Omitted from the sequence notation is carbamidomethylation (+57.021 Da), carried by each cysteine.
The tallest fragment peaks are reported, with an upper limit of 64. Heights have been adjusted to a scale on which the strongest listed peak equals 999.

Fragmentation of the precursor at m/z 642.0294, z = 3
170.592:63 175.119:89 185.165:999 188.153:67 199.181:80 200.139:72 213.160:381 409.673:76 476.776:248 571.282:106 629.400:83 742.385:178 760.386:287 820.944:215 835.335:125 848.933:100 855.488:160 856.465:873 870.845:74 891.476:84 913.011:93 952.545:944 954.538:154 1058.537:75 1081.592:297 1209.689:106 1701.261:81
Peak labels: y1 175.119, y5 629.400, y7 855.488, y8 952.545, y8²⁺ 476.776, y9 1081.592, y10 1209.689, y15²⁺ 820.944, y16²⁺ 856.465, y17²⁺ 913.011, b2 213.160, b10-H2O 954.538, a2 185.165, AK internal 200.139
Sequence: VIAGTTTAKEPPEVEIIR (almost certain, 99%)
PTMs: none | Error: -0.7 ppm | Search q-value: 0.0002 | From protein: Coenzyme A biosynthesis bifunctional protein CoaBC (dfp, O66997) | Location: 225-242 | Species: Aquifex aeolicus | Observed mass: 1923.066 Da | Order not fixed by the main ion series: G4-A8, P12-E13, V14-I17

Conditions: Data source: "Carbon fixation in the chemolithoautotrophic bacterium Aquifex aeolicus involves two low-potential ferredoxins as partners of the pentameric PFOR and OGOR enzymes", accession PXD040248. Species: Aquifex aeolicus. Digestion protease: trypsin. Measured on Q Exactive (HCD).